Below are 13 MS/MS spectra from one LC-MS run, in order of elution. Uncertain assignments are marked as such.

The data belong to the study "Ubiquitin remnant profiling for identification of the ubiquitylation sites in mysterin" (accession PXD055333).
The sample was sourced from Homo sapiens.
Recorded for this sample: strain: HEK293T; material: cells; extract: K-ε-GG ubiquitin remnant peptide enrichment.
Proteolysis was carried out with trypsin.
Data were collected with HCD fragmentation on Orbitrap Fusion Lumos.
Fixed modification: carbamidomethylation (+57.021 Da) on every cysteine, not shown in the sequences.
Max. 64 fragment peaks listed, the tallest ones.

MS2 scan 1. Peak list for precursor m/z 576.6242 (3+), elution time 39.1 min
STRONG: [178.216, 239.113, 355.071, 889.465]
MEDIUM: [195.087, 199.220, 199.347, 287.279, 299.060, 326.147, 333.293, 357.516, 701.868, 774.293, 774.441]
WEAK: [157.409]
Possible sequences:
  THSPSSK[+114.0429]DEQSIGLK (prob. 0.90)
Monoisotopic mass: 1726.8486 Da
Explained intensity: 33%
Cleavages seen: 4 of 14
Taxon: Homo sapiens
Neutral mass: 1726.851 Da
Order not fixed by the main ion series: T1-H2, P4-K7, E9-K15
Fragment annotation:
m/z 774.441: y7
m/z 889.465: y8
m/z 701.868: y12^2
m/z 239.113: b2
m/z 326.147: b3

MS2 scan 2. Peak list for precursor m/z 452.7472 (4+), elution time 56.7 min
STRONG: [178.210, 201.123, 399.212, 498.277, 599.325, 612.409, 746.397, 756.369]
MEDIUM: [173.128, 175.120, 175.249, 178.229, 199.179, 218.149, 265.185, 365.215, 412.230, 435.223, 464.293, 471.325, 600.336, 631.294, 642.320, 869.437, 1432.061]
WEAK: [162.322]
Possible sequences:
  DIK[+114.0429]AGNILLNTEGHAK (prob. 0.90)
Monoisotopic mass: 1806.9588 Da
Explained intensity: 42%
Cleavages seen: 6 of 15
Neutral mass: 1806.960 Da
Order not fixed by the main ion series: D1-G5, N6-L8, T11-E12, G13-H14, A15-K16
Fragment annotation:
m/z 218.149: y2
m/z 412.230: y4
m/z 642.320: y6
m/z 756.369: y7
m/z 869.437: y8
m/z 435.223: y8^2
m/z 599.325: b5
m/z 201.123: a2

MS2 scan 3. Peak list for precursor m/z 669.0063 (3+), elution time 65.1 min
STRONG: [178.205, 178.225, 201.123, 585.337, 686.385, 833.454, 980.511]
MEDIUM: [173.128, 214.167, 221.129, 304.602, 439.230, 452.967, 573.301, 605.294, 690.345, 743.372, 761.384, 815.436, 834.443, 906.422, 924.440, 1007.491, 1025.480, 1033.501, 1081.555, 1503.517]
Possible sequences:
  STK[+114.0429]TGTAYTFFTPNNIK (prob. 0.90)
Monoisotopic mass: 2003.9953 Da
Explained intensity: 61%
Cleavages seen: 7 of 16
Taxon: Homo sapiens
Neutral mass: 2003.997 Da
Order not fixed by the main ion series: S1-T6, P13-K17
Fragment annotation:
m/z 585.337: y5
m/z 686.385: y6
m/z 833.454: y7
m/z 980.511: y8
m/z 1081.555: y9
m/z 690.345: b6
m/z 761.384: b7
m/z 924.440: b8
m/z 1025.480: b9
m/z 815.436: y7-H2O
m/z 743.372: b7-H2O
m/z 906.422: b8-H2O
m/z 1007.491: b9-H2O
m/z 439.230: int PNNI

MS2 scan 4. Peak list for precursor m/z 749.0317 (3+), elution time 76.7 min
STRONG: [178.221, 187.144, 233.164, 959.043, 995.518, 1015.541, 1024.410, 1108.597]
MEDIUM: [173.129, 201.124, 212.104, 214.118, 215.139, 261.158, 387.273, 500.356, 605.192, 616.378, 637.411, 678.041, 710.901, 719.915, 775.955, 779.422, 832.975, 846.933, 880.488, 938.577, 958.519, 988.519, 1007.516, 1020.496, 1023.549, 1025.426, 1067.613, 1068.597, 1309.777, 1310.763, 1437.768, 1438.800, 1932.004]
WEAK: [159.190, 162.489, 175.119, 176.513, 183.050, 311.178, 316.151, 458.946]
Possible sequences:
  FIGDQSCTDILDTYNK[+114.0429]IK (prob. 0.85)
Monoisotopic mass: 2244.0732 Da
Explained intensity: 22%
Cleavages seen: 7 of 17
Taxon: Homo sapiens
Neutral mass: 2244.073 Da
Order not fixed by the main ion series: F1-I2, G3-C7, T8-D9, T13-Y14, N15-K18
Fragment annotation:
m/z 616.378: y4
m/z 880.488: y6
m/z 995.518: y7
m/z 1108.597: y8
m/z 1437.768: y11
m/z 261.158: b2
m/z 1024.410: b9
m/z 233.164: a2

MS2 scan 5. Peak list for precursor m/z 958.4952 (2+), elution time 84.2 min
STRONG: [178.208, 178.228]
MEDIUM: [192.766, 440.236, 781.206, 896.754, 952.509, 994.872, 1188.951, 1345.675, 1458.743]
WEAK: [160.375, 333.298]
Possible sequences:
  AWTVLTEYYK[+114.0429]SLEKA (prob. 0.30)
  AWTVLTEYYKSLEK[+114.0429]A (prob. 0.30)
Localization is not certain.
Neutral mass: 1914.976 Da
Fragment annotation, assuming the first:
m/z 952.509: y7
m/z 1345.675: y10
m/z 1458.743: y11
m/z 440.236: b4-H2O

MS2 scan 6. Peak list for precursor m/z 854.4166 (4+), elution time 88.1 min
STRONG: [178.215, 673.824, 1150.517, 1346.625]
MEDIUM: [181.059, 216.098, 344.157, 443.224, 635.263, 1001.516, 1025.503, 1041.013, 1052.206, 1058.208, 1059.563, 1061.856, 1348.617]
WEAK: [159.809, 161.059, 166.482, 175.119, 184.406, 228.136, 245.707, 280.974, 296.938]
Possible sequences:
  SQQVIVQGVHELYDLEETPVSWK[+114.0429]DDTER (prob. 0.90)
Monoisotopic mass: 3413.6375 Da
Explained intensity: 44%
Cleavages seen: 7 of 27
Neutral mass: 3413.637 Da
Order not fixed by the main ion series: S1-Q2, I5-T18, P19-V20, S21-K23, D24-E27
Fragment annotation:
m/z 175.119: y1
m/z 635.263: y5
m/z 1150.517: y8
m/z 1346.625: y10
m/z 673.824: y10^2
m/z 216.098: b2
m/z 344.157: b3
m/z 443.224: b4
m/z 1059.563: b10-NH3
m/z 228.136: int QV

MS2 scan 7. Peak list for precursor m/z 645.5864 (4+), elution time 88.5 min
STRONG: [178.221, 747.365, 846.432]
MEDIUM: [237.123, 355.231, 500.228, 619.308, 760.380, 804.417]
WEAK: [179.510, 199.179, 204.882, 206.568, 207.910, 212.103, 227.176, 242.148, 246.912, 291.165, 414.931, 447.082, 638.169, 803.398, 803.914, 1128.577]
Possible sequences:
  IIQLLDDYPK[+114.0429]CFIVGADNVGSK (prob. 0.90)
Monoisotopic mass: 2578.3101 Da
Explained intensity: 48%
Cleavages seen: 7 of 21
Neutral mass: 2578.316 Da
Order not fixed by the main ion series: L4-Y8, P9-I13, G15-A16, D17-V19, G20-K22
Fragment annotation:
m/z 291.165: y3
m/z 619.308: y6
m/z 747.365: y8
m/z 846.432: y9
m/z 803.398: y14^2
m/z 227.176: b2
m/z 355.231: b3
m/z 199.179: a2
m/z 242.148: int IQ
m/z 500.228: int PK[+114.0429]C
m/z 760.380: int PK[+114.0429]CFI

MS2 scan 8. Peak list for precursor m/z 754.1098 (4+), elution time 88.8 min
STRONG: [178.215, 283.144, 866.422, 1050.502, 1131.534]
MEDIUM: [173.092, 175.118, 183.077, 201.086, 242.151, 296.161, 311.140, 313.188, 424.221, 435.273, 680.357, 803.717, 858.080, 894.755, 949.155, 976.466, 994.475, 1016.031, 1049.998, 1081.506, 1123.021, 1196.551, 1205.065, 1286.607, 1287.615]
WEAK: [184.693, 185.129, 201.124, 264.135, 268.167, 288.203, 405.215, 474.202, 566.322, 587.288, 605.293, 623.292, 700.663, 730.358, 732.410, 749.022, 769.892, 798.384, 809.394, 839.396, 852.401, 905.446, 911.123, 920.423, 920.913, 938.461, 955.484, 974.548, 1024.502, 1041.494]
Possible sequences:
  EALQYFYFLRDEK[+114.0429]DSQGENMFLR (prob. 0.99)
Monoisotopic mass: 3012.4076 Da
Explained intensity: 67%
Cleavages seen: 16 of 22
Taxon: Homo sapiens
Neutral mass: 3012.410 Da
Order not fixed by the main ion series: E1-A2, L3-Q4, L9-K13
Fragment annotation:
m/z 175.118: y1
m/z 288.203: y2
m/z 435.273: y3
m/z 566.322: y4
m/z 680.357: y5
m/z 809.394: y6
m/z 866.422: y7
m/z 994.475: y8
m/z 1081.506: y9
m/z 1196.551: y10
m/z 976.466: y15^2
m/z 1049.998: y16^2
m/z 1131.534: y17^2
m/z 1205.065: y18^2
m/z 803.717: y18^3
m/z 1286.607: y19^2
m/z 858.080: y19^3
m/z 938.461: y21^3
m/z 201.086: b2
m/z 605.293: b5
m/z 1041.494: y16-NH3^2
m/z 1123.021: y17-NH3^2
m/z 183.077: b2-H2O
m/z 296.161: b3-H2O
m/z 424.221: b4-H2O
m/z 587.288: b5-H2O
m/z 173.092: a2
m/z 185.129: int AL
m/z 242.151: int LQ
m/z 283.144: int YF-CO
m/z 311.140: int YF
m/z 313.188: int ALQ
m/z 405.215: int LQY
m/z 474.202: int YFY
m/z 1050.502: y16^2 isotope

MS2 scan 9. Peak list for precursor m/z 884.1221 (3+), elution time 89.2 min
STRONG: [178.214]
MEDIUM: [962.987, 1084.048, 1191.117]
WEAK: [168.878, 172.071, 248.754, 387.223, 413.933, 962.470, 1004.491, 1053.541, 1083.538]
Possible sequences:
  GNVTLK[+114.0429]ELNARPMEVFMCSVLK (prob. 0.55)
Neutral mass: 2649.344 Da
Fragment annotation:
m/z 962.470: y16^2
m/z 1083.538: y17^2
m/z 172.071: b2
m/z 1084.048: y17^2 isotope

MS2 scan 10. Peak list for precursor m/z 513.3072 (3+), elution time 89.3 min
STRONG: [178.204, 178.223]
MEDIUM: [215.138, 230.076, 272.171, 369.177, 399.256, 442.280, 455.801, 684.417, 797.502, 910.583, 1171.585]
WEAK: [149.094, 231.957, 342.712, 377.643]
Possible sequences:
  DNALTLLIK[+114.0429]AVPR (prob. 0.99)
Monoisotopic mass: 1536.8988 Da
Explained intensity: 50%
Cleavages seen: 6 of 12
Taxon: Homo sapiens
Neutral mass: 1536.900 Da
Order not fixed by the main ion series: D1-N2, A3-L6, A10-V11, P12-R13
Fragment annotation:
m/z 272.171: y2
m/z 442.280: y4
m/z 684.417: y5
m/z 342.712: y5^2
m/z 797.502: y6
m/z 399.256: y6^2
m/z 910.583: y7
m/z 455.801: y7^2
m/z 230.076: b2
m/z 215.138: int LT

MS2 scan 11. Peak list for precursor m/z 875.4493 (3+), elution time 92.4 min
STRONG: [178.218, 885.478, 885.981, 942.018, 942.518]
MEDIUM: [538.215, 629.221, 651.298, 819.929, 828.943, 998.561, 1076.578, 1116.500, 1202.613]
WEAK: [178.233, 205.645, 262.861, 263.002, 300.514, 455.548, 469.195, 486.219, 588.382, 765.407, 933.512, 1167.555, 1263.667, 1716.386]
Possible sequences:
  [-17.0265]-QLEDCLILQTLLHSKGNTQTSK[+114.0429] (prob. 0.45)
  [-17.0265]-QLEDCLILQTLLHSK[+114.0429]GNTQTSK (prob. 0.10)
Localization is not certain.
Neutral mass: 2623.326 Da
Fragment annotation, assuming the first:
m/z 828.943: y14^2
m/z 885.478: y15^2
m/z 942.018: y16^2
m/z 998.561: y17^2
m/z 469.195: b4
m/z 629.221: b5
m/z 819.929: y14-H2O^2
m/z 933.512: y16-NH3^2
m/z 885.981: y15^2 isotope
m/z 942.518: y16^2 isotope

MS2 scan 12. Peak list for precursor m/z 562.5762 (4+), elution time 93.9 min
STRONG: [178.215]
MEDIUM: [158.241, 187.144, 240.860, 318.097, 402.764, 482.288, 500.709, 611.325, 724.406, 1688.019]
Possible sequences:
  K[+114.0429]ALSVLKEQLEAVLEGHLR (prob. 0.30)
  KALSVLK[+114.0429]EQLEAVLEGHLR (prob. 0.30)
Localization is not certain.
Neutral mass: 2246.276 Da
Fragment annotation, assuming the first:
m/z 482.288: y4
m/z 611.325: y5
m/z 724.406: y6

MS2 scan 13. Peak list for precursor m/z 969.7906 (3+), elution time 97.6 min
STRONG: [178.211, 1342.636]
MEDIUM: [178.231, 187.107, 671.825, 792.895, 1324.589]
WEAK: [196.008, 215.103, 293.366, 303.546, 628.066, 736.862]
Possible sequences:
  DVSETSFQNAMLK[+114.0429]PMCETLTYISK (prob. 0.60)
Neutral mass: 2906.350 Da
Fragment annotation:
m/z 1342.636: y11
m/z 671.825: y11^2
m/z 792.895: y12^2
m/z 215.103: b2
m/z 187.107: a2